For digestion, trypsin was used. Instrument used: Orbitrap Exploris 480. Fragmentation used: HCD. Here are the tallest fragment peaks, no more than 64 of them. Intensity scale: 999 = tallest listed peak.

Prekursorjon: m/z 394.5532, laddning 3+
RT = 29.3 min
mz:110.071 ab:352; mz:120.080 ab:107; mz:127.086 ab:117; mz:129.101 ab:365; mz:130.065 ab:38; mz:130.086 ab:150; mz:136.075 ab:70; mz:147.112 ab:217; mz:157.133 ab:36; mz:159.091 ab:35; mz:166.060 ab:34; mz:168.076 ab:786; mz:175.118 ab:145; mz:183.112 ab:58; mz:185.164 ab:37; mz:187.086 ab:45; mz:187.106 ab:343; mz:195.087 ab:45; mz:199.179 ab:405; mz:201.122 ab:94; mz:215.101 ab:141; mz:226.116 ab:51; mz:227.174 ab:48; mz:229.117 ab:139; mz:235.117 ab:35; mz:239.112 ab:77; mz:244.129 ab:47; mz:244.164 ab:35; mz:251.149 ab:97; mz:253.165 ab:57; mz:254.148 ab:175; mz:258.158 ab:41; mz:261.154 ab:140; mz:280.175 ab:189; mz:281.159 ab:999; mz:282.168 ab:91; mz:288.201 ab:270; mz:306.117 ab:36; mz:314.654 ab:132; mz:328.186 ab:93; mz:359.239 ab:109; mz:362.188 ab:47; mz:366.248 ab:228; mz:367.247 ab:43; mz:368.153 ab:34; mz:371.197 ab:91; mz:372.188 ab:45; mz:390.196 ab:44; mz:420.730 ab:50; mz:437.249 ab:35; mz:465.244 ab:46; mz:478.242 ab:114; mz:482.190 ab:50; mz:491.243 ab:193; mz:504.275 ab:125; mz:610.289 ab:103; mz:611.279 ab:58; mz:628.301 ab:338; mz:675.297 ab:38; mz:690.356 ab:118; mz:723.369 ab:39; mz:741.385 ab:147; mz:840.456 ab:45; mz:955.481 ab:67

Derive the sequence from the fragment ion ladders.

Precursor neutral mass is 1180.638 Da (m/z 394.5532, charge state 3+).

The y series is read from the C-terminus and starts from water plus a proton (19.018):
y1 147.112: +128.094 = K
y2 261.154: +114.042 = N
y3 390.196: +129.042 = E
y4 491.243: +101.047 = T
y5 628.301: +137.058 = H
y6 741.385: +113.084 = L/I
y7 840.456: +99.071 = V
y8 955.481: +115.025 = D
From the final y ion to the whole peptide (MH+): 226.16 = maybe L/I + L/I

These steps get as far as [226.16]DVLHTENK, leaving the gaps open. L stands for leucine or isoleucine, which have the same mass.

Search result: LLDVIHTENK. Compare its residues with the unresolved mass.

- LL: calculated 226.168, observed 226.16
Whole peptide: calculated 1180.645 Da, measured 1180.638.

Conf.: firm, 99%
Peak assignments: H immonium 110.071; y1-H2O 129.101; y1-NH3 130.086; y1 147.112; y3-NH3 2+ 187.086; a2 199.179; b2 227.174; y2-NH3 244.129; y2 261.154; y5 2+ 314.654; internal-LDV 328.186; y6-H2O 2+ 362.188; internal-HTE 368.153; y6 2+ 371.197; y3-H2O 372.188; y3 390.196; y7 2+ 420.730; internal-DVIH 465.244; y8 2+ 478.242; y4 491.243; y5-H2O 610.289; y5-NH3 611.279; y5 628.301; y6-H2O 723.369; y6 741.385; y7 840.456; y8 955.481